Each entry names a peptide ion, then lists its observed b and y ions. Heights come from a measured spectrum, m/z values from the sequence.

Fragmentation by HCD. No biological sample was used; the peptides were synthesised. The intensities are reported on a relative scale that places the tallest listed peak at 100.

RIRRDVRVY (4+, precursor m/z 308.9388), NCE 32
182.081[30] [y(1)]
194.803[18] [b(4)^3+]
213.650[10] [b(3)^2+]
233.145[100] [b(5)^3+]
266.168[8] [b(6)^3+]
270.192[11] [b(2)]
281.150[6] [y(2)]
291.701[18] [b(4)^2+]
318.202[12] [b(7)^3+]
349.214[7] [b(5)^2+]
351.225[3] [b(8)^3+]
359.549[11] [y(8)^3+]
398.749[36] [b(6)^2+]
404.227[5] [y(6)^2+]
426.294[7] [b(3)]
437.251[18] [y(3)]
536.319[53] [y(4)]
651.346[6] [y(5)]

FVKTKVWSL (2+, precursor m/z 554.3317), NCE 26
132.102[7] [y(1)]
247.144[30] [b(2)]
375.239[2] [b(3)]
405.213[9] [y(3)]
431.263[72] [y(7)^2+]
445.268[13] [b(7)^2+]
476.287[5] [b(4)]
480.797[18] [y(8)^2+]
488.784[21] [b(8)^2+]
504.282[2] [y(4)]
604.382[4] [b(5)]
632.377[8] [y(5)]
703.450[14] [b(6)]
733.424[40] [y(6)]
861.519[100] [y(7)]
889.529[15] [b(7)]
960.588[5] [y(8)]
976.561[4] [b(8)]

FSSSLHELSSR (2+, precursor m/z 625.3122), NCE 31
175.119[8] [y(1)]
235.108[20] [b(2)]
262.151[6] [y(2)]
322.140[2] [b(3)]
349.183[19] [y(3)]
364.688[45] [y(6)^2+]
409.172[3] [b(4)]
421.230[10] [y(7)^2+]
462.267[33] [y(4)]
464.746[16] [y(8)^2+]
508.262[50] [y(9)^2+]
522.256[2] [b(5)]
551.778[54] [y(10)^2+]
591.310[61] [y(5)]
659.315[9] [b(6)]
728.369[100] [y(6)]
788.357[7] [b(7)]
841.453[24] [y(7)]
901.441[3] [b(8)]
928.485[20] [y(8)]
988.473[1] [b(9)]
1015.517[33] [y(9)]
1075.505[1] [b(10)]
1102.549[14] [y(10)]

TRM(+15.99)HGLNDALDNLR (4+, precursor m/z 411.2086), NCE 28
175.119[11] [y(1)]
203.099[1] [b(3)^2+]
259.140[1] [y(4)^2+]
288.203[9] [y(2)]
300.140[4] [b(5)^2+]
315.682[2] [y(5)^2+]
356.682[4] [b(6)^2+]
402.246[21] [y(3)]
413.214[2] [y(11)^3+]
413.703[15] [b(7)^2+]
471.217[100] [b(8)^2+]
506.735[33] [b(9)^2+]
514.260[1] [y(13)^3+]
517.273[54] [y(4)]
542.250[3] [b(4)]
599.272[2] [b(5)]
620.791[1] [b(11)^2+]
630.357[14] [y(5)]
734.354[1] [b(13)^2+]
1012.463[1] [b(9)]

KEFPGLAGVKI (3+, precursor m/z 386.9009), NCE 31
132.102[62] [y(1)]
258.145[10] [b(2)]
260.197[100] [y(2)]
359.265[6] [y(3)]
405.213[52] [b(3)]
416.287[58] [y(4)]
450.253[14] [b(9)^2+]
487.324[46] [y(5)]
559.287[88] [b(5)]
672.372[44] [b(6)]

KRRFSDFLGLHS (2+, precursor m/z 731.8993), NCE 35
106.050[2] [y(1)]
243.109[100] [y(2)]
285.203[5] [b(2)]
356.193[7] [y(3)]
395.720[23] [b(6)^2+]
413.214[14] [y(4)]
441.304[4] [b(3)]
469.254[4] [b(7)^2+]
525.796[5] [b(8)^2+]
526.298[7] [y(5)]
554.307[25] [b(9)^2+]
610.849[22] [b(10)^2+]
667.852[3] [y(11)^2+]
673.367[21] [y(6)]
675.405[3] [b(5)]
679.378[36] [b(11)^2+]
790.432[20] [b(6)]
937.500[2] [b(7)]
1050.584[2] [b(8)]
1107.606[5] [b(9)]
1220.690[5] [b(10)]

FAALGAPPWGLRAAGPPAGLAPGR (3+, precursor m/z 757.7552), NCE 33
175.119[4] [y(1)]
219.113[28] [b(2)]
290.150[31] [b(3)]
329.193[3] [y(3)]
403.234[2] [b(4)]
460.255[3] [b(5)]
531.293[3] [b(6)]
680.894[3] [y(15)^2+]
738.426[2] [y(8)]
773.934[2] [y(16)^2+]
822.460[12] [y(17)^2+]
870.986[100] [y(18)^2+]
892.500[3] [y(10)]
906.505[17] [y(19)^2+]
935.016[72] [y(20)^2+]
936.518[7] [b(20)^2+]
991.558[16] [y(21)^2+]
1027.076[15] [y(22)^2+]
1034.574[2] [y(12)]
1062.595[2] [y(23)^2+]

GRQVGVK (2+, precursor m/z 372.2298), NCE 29
147.113[90] [y(1)]
214.130[4] [b(2)]
249.643[4] [b(5)^2+]
303.203[6] [y(3)]
342.188[11] [b(3)]
441.257[6] [b(4)]
498.278[100] [b(5)]
597.347[63] [b(6)]

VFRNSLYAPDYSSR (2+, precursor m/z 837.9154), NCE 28
175.119[12] [y(1)]
247.144[3] [b(2)]
262.151[1] [y(2)]
349.183[2] [y(3)]
403.245[9] [b(3)]
512.246[100] [y(4)]
517.288[2] [b(4)]
604.320[2] [b(5)]
714.847[2] [y(12)^2+]
717.404[3] [b(6)]
724.326[14] [y(6)]
788.381[2] [y(13)^2+]
795.363[13] [y(7)]
880.468[9] [b(7)]
951.505[15] [b(8)]
958.427[13] [y(8)]
1071.510[4] [y(9)]
1158.543[6] [y(10)]
1163.584[74] [b(10)]
1272.585[11] [y(11)]
1326.648[2] [b(11)]
1413.680[2] [b(12)]
1500.712[2] [b(13)]